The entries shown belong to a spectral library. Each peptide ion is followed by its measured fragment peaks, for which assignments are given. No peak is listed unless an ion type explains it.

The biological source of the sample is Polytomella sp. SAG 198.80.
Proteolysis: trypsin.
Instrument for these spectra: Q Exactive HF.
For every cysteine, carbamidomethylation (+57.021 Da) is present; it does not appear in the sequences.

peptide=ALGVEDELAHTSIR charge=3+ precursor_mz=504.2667
110.072:7 "imm. H"
157.134:84 "a2"
175.119:11 "y1"
185.129:28 "b2"
242.149:7 "b3"
342.694:5 "y6^2"
356.110:5 "internal EDE-H2O"
374.120:5 "internal EDE"
476.283:28 "y4"
512.751:5 "y9-NH3^2"
576.786:22 "y10-H2O^2"
585.790:23 "y10^2"
613.344:77 "y5"
663.833:13 "y12^2"
684.380:100 "y6"
797.461:51 "y7"
926.508:42 "y8"
1041.533:80 "y9"
1170.565:72 "y10"
Assignment confidence: secure

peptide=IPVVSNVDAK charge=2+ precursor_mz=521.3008
129.102:4 "y1-H2O"
130.086:2 "y1-NH3"
147.113:3 "y1"
183.149:2 "a2"
200.139:2 "y2-H2O"
211.143:3 "b2"
218.150:5 "y2"
296.196:3 "internal PVV"
333.176:3 "y3"
464.756:6 "y9^2"
546.284:3 "y5"
593.329:3 "b6-NH3"
596.338:4 "internal PVVSNV"
633.322:29 "y6"
732.389:100 "y7"
831.456:44 "y8"
928.500:15 "y9"
Assignment confidence: secure

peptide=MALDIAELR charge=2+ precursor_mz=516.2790
104.053:2 "imm. M"
175.089:9 "a2"
175.118:6 "y1"
201.088:1 "internal AE"
201.123:3 "internal LD-CO"
203.084:10 "b2"
229.116:3 "internal LD"
271.176:3 "y2-NH3"
288.202:12 "y2"
300.155:4 "internal ALD"
314.169:1 "internal IAE"
316.169:2 "b3"
400.214:2 "y3-NH3"
413.238:1 "internal ALDI"
417.243:4 "y3"
429.194:1 "internal DIAE"
431.194:4 "b4"
471.255:2 "y4-NH3"
488.282:25 "y4"
584.336:2 "y5-NH3"
601.364:64 "y5"
699.368:3 "y6-NH3"
716.391:95 "y6"
829.472:100 "y7"
900.509:60 "y8"
Assignment confidence: secure

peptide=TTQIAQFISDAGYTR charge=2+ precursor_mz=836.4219
175.119:2 "y1"
185.092:1 "b2-H2O"
244.093:3 "internal DAG"
444.241:3 "b4"
496.250:2 "y4"
515.279:2 "b5"
567.288:14 "y5"
682.312:3 "y6"
769.348:20 "y7"
882.430:27 "y8"
1029.500:44 "y9"
1140.524:16 "y10-NH3"
1157.558:50 "y10"
1228.595:100 "y11"
1341.680:27 "y12"
Assignment confidence: secure